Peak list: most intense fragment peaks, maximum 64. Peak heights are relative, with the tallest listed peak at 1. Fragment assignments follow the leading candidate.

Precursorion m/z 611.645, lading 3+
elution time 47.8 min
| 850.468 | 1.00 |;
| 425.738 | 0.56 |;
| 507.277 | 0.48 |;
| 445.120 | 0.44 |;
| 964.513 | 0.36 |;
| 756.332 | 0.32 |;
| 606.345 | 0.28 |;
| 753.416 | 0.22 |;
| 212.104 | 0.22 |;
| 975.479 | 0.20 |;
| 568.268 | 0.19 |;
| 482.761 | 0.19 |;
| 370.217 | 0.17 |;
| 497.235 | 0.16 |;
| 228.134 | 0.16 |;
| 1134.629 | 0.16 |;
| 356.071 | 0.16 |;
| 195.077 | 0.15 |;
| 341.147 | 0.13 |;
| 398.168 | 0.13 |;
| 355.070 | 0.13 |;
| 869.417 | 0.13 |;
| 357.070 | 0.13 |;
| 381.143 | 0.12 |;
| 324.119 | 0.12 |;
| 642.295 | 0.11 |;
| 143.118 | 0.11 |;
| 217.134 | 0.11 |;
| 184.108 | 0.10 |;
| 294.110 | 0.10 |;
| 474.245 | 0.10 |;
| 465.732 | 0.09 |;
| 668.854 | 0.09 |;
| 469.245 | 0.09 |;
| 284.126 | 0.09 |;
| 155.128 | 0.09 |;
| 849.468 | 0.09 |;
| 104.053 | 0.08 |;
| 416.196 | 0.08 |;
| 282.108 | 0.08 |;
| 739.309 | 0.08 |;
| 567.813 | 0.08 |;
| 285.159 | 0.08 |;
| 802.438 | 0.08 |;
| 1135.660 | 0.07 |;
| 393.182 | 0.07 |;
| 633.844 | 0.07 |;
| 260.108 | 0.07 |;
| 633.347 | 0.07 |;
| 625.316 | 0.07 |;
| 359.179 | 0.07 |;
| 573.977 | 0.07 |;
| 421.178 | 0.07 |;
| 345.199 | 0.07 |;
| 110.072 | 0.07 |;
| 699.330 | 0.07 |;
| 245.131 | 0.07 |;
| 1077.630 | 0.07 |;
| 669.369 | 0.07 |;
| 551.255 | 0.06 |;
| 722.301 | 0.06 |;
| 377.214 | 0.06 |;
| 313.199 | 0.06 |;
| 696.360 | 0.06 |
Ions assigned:
y1: 155.13
y3: 313.20
y4: 370.22
y5: 507.28
y6: 606.35
y7: 753.42
y7^2: 377.21
y8: 850.47
y8^2: 425.74
y9: 964.51
y9^2: 482.76
y11: 1134.63
y11^2: 567.81
y13^2: 668.85
b2: 212.10
b3: 341.15
b4: 398.17
b5: 497.24
b6: 568.27
b8: 756.33
b9: 869.42
y9-NH3^2: 474.25
b2-NH3: 195.08
b3-NH3: 324.12
b4-NH3: 381.14
b6-NH3: 551.26
b8-NH3: 739.31
a2: 184.11
a5: 469.25
internal PF-CO: 217.13
internal IN: 228.13
internal PF: 245.13
internal AMG: 260.11
internal PEG: 284.13
internal GIN: 285.16
internal GVAM: 359.18
internal MGIN: 416.20
internal PFVHGS: 625.32
imm M: 104.05
imm H: 110.07
Sequence: NPEGVAMGINPFVHGSAK(+8) 0.98
Modifications: a heavy SILAC label on K18 | Chemical formula: C74[13C]6H125N21[15N]2O24S | Bonds covered: 15 of 17 | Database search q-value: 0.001 | Taxon: Escherichia coli | Precursor neutral mass: 1831.913 Da | Order not shown by the fragments: N1-P2, S16-A17

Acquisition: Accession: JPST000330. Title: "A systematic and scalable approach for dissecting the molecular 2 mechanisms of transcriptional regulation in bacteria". The sample material stems from Escherichia coli. Peptides were produced with trypsin as the protease. Fragmentation was carried out by HCD, with LTQ Orbitrap Elite as the instrument.